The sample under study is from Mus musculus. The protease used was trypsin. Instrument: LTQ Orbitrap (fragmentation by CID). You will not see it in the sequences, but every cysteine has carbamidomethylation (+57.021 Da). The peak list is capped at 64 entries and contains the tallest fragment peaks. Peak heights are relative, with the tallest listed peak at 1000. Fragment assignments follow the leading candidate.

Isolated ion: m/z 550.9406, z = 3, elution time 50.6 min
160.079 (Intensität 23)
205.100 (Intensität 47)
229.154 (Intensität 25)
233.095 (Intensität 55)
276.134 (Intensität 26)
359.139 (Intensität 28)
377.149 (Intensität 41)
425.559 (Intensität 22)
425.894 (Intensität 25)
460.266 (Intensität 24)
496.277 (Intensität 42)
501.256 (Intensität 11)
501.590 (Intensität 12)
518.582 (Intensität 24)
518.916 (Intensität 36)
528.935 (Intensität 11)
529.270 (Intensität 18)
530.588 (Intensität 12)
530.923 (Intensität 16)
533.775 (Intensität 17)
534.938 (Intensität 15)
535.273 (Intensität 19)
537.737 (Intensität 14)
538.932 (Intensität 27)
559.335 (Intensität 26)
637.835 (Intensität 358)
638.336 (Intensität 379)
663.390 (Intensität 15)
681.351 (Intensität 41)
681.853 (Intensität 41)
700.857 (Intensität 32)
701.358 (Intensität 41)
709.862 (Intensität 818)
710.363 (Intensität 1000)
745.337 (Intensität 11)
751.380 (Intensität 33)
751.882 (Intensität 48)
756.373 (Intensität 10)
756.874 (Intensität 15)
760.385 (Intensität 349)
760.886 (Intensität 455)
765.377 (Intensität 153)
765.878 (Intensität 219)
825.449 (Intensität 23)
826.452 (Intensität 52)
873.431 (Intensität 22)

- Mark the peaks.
  460.266	y(3)+
559.335	y(4)+
496.277	y(7)++
637.835	y(10)++
681.351	y(11)++
709.862	y(12)++
760.385	y(13)++
233.095	b(2)+
377.149	b(4)+
700.857	y(12)-H2O++
751.380	y(13)-H2O++
359.139	b(4)-H2O+
537.737	b(10)-H2O++
205.100	a(2)+
638.336	y(10)++ 13C
681.853	y(11)++ 13C
701.358	y(12)-H2O++ 13C
710.363	y(12)++ 13C
751.882	y(13)-H2O++ 13C
760.886	y(13)++ 13C

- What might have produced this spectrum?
  MTGSPADRFEVWVR (0.99)

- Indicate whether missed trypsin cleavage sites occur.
  1, namely after R8.